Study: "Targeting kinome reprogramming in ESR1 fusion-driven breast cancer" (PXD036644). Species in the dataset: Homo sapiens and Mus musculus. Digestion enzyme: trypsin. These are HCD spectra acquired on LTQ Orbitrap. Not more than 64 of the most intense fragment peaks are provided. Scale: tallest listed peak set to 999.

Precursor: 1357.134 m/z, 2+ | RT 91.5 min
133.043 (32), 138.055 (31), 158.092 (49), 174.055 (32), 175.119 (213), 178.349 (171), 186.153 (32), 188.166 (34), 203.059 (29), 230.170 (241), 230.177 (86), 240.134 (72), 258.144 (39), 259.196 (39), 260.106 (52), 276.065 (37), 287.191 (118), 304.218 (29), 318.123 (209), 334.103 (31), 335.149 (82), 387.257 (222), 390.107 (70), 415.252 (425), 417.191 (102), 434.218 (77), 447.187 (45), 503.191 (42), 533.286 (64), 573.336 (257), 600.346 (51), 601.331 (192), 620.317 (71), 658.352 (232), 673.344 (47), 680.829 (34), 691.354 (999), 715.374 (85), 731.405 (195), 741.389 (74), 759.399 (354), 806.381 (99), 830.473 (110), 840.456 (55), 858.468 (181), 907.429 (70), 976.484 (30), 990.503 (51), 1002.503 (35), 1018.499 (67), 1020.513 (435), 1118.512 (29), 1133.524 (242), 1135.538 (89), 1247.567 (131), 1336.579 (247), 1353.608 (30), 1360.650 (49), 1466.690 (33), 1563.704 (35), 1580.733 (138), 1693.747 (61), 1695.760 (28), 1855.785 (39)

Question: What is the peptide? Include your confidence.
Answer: (tmt)-GQWGTVC(cam)DNLW(diox)DLTDASVVC(cam)R
Estimated probability: 0.90

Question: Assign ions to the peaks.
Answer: 175.12: y1 | 335.15: y2 | 434.22: y3 | 533.29: y4 | 620.32: y5 | 691.35: y6 | 806.38: y7 | 907.43: y8 | 1020.51: y9 | 1135.54: y10 | 1353.61: y11 | 1466.69: y12 | 1580.73: y13 | 1695.76: y14 | 1855.79: y15 | 287.19: b1 | 415.25: b2 | 601.33: b3 | 658.35: b4 | 759.40: b5 | 858.47: b6 | 1018.50: b7 | 1133.52: b8 | 1247.57: b9 | 1360.65: b10 | 1693.75: b12 | 158.09: y1-NH3 | 318.12: y2-NH3 | 417.19: y3-NH3 | 673.34: y6-H2O | 1002.50: y9-H2O | 1118.51: y10-NH3 | 1336.58: y11-NH3 | 1563.70: y13-NH3 | 741.39: b5-H2O | 840.46: b6-H2O | 259.20: a1 | 387.26: a2 | 573.34: a3 | 731.41: a5 | 830.47: a6 | 990.50: a7 | 240.13: int(GTV-H2O) | 258.14: int(GTV) | 260.11: int(VC(cam)) | 276.07: int(C(cam)D) | 334.10: int(W(diox)D) | 390.11: int(C(cam)DN) | 447.19: int(LW(diox)D) | 503.19: int(C(cam)DNL) | 133.04: immonium C(cam) | 230.17: intact tag

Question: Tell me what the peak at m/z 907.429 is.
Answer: The peak at m/z 907.429 is assigned to y8, which represents the last 8 residues (TDASVVCR), charge 1+.

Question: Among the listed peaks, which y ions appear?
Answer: y1, y2, y3, y4, y5, y6, y7, y8, y9, y10, y11, y12, y13, y14 and y15.